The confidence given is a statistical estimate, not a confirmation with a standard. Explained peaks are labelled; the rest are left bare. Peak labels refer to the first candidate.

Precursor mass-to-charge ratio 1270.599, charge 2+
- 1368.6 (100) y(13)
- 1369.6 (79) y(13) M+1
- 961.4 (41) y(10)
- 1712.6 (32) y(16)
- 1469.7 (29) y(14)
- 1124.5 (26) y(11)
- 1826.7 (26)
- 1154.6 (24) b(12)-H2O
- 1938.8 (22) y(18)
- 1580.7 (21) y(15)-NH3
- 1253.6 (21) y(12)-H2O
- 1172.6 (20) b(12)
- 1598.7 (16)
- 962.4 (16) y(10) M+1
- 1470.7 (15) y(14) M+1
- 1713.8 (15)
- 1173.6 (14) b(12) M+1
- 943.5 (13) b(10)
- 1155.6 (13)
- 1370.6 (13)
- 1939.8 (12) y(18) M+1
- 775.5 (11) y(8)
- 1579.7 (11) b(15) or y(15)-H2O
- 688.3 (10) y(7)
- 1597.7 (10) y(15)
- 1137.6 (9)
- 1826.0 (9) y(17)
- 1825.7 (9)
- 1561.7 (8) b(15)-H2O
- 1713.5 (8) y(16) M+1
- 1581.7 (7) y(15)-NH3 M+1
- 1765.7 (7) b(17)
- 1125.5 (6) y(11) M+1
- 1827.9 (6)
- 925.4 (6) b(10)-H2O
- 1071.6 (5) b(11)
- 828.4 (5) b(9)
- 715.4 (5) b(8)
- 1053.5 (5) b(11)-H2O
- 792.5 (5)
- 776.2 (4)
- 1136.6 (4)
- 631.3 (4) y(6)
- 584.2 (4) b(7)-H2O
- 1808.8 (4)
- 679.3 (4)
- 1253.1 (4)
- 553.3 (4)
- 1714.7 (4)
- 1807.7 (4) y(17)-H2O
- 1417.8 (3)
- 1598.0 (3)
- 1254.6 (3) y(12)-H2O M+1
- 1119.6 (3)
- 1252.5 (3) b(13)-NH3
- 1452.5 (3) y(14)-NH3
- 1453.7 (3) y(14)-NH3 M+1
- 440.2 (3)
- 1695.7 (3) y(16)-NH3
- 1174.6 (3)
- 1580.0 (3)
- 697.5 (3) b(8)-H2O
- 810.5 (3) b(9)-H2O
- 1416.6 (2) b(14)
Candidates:
  AGETGSVILDQTPFYGESGGQVGDR (prob. 90%)
Mods: none
Calculated monoisotopic mass: 2539.1827 Da
Explained intensity: 80%
Bond coverage: 11 of 24
Precursor neutral mass: 2539.183 Da

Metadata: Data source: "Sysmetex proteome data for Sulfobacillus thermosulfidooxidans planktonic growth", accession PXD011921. Sample details: organism: Sulfobacillus thermosulfidooxidans; strain: DSM 9293; genome: GCF_900176145.1; material: planktonic cells. Protease used: trypsin. Run on LTQ Orbitrap Elite. MS2 resolution: low (0.5 m/z tolerance).